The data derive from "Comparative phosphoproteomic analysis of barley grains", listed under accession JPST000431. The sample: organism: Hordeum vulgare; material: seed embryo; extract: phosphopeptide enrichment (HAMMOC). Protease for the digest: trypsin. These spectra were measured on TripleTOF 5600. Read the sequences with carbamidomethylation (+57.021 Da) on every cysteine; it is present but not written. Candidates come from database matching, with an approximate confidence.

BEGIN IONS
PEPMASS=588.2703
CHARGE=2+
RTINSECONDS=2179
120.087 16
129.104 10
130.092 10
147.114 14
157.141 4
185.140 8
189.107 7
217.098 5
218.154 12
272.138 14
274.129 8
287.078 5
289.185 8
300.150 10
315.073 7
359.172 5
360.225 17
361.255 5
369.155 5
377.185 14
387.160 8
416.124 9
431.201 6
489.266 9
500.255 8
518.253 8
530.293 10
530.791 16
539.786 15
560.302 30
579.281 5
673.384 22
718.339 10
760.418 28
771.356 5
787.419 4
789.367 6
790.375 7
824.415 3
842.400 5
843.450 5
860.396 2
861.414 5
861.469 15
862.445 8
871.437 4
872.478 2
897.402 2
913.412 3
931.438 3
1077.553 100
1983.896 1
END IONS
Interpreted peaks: 147.114 -> y1+ +K; 289.185 -> y3+ +AA; 360.225 -> y4+ +A; 489.266 -> y5+ +E; 560.302 -> y6+ +A; 673.384 -> y7+ +L; 760.418 -> y8+ +S; 861.469 -> y9+ +T; 315.073 -> b2+ +S[+79.9663]F; 416.124 -> b3+ +T; 129.104 -> y1-H2O+; 272.138 -> y6-NH3++; 843.450 -> y9-H2O+; 217.098 -> b2-H3PO4+; 518.253 -> b5-H3PO4+; 718.339 -> b7-H3PO4+; 789.367 -> b8-H3PO4+; 931.438 -> b10-H3PO4+; 287.078 -> a2+
Likeliest peptide: S[+79.9663]FTSLAEAAAK
P(correct): 99%
Mods: phosphorylation on S1; Formula: C48H79N12O20P; Calculated mass: 1174.5271 Da; Explained intensity: 41%; Backbone bonds with an ion: 8 of 10; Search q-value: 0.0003; Measured neutral mass: 1174.526 Da; Residues the ladder does not order: S1-F2